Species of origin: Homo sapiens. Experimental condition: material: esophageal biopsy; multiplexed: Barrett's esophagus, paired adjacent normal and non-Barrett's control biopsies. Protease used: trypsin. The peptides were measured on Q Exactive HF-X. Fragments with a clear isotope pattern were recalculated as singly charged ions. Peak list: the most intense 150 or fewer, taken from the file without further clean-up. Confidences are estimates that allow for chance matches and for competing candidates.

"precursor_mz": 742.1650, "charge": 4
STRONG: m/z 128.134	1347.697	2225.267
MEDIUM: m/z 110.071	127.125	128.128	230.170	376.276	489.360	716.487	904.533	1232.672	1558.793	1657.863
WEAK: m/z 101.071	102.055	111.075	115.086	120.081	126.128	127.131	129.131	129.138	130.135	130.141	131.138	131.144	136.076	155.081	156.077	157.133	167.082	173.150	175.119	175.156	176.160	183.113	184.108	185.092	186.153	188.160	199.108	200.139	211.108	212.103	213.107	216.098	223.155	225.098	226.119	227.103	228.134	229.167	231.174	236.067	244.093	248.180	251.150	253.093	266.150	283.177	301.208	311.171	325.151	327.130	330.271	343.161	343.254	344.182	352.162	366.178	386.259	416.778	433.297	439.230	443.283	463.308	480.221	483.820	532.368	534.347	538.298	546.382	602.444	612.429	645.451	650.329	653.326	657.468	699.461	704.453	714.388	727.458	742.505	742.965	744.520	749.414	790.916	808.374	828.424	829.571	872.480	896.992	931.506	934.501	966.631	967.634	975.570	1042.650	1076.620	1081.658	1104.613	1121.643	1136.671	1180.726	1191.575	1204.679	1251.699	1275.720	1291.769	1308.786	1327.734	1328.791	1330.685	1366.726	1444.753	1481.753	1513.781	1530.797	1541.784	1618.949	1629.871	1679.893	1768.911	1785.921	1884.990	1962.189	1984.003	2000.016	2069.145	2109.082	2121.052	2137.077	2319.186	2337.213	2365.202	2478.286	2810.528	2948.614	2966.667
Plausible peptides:
1. [TMT6plex]-AK[TMT6plex]MDAEQDPNVQVDHLNLLK[TMT6plex]: almost certain, 99%
Elemental formula: C121[13C]12H220N31[15N]3O39S
Monoisotopic mass: 2964.6311 Da
Intensity explained: 75%
Protein match: Nucleobindin-1 (NUCB1, Q02818)
Organism: Homo sapiens
Assignments: 101.07 immonium Q, 102.06 immonium E, 110.07 immonium H, 111.08 immonium H isotope, 126.13 tag reporter, 127.13 tag reporter, 127.13 tag reporter, 128.13 tag reporter, 128.13 tag reporter, 129.13 tag reporter, 129.14 tag reporter, 130.14 tag reporter, 130.14 tag reporter, 131.14 tag reporter, 131.14 tag reporter, 184.11 internal PN-CO, 200.14 internal VQ-CO, 212.10 internal PN, 213.11 internal PN isotope, 216.10 internal QD-CO, 223.16 internal HL-CO, 225.10 internal DH-CO, 228.13 internal VQ, 230.17 tag ion, 231.17 tag ion isotope, 244.09 internal QD, 251.15 internal HL, 253.09 internal DH, 301.21 b1, 311.17 internal PNV, 327.13 internal DPN, 343.16 internal QVD, 352.16 internal VDH, 366.18 internal DHL, 376.28 y1, 439.23 internal PNVQ, 480.22 internal QVDH, 483.82 y6^2, 489.36 y2, 538.30 internal PNVQV, 602.44 y3, 653.33 internal PNVQVD, 699.46 y4-NH3, 716.49 y4, 829.57 y5, 904.53 b4, 966.63 y6, 967.63 y6 isotope, 975.57 b5, 1076.62 a6, 1081.66 y7, 1104.61 b6, 1180.73 y8, 1204.68 a7, 1232.67 b7, 1291.77 y9-NH3, 1308.79 y9, 1347.70 b8, 1444.75 b9, 1530.80 a10, 1558.79 b10, 1618.95 y12, 1629.87 a11, 1657.86 b11, 1785.92 b12, 1884.99 b13, 2000.02 b14, 2109.08 a15, 2137.08 b15